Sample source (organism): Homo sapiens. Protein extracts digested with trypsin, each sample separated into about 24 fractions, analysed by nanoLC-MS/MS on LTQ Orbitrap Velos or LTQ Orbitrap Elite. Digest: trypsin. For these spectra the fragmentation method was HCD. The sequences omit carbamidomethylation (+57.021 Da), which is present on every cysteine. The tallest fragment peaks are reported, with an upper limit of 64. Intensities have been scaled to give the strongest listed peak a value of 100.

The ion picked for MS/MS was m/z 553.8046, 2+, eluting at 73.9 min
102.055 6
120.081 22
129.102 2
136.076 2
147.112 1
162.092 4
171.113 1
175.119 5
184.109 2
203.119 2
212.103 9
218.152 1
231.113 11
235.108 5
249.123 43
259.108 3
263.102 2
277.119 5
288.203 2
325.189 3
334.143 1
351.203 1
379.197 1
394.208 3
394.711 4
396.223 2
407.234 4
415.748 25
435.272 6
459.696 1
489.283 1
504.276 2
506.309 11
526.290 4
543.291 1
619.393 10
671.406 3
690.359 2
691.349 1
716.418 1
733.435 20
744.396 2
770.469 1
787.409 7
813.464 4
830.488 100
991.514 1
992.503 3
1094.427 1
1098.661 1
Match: (ac)-SFPNLAFIR
Est. probability: 0.99
Modifications: acetylation on the N-terminus | Error: +2.4 ppm | Share of listed intensity explained: 80% | Source protein: Prolargin (PRELP, P51888) | Protein positions: 264-272 | Protein's organism: Homo sapiens
Fragment ions: 830.488: y7 | 249.123: a2 | 415.748: y7++ | 120.081: immonium F | 733.435: y6 | 506.309: y4 | 619.393: y5 | 212.103: int(PN) | 102.055: a1 | 435.272: y3 | 175.119: y1 | 277.119: b2 | 407.234: y7-NH3++ | 813.464: y7-NH3 | 259.108: b2-H2O | 325.189: int(PNL) | 396.223: int(PNLA) | 184.109: int(PN-CO) | 288.203: y2 | 543.291: int(PNLAF) | 489.283: y8++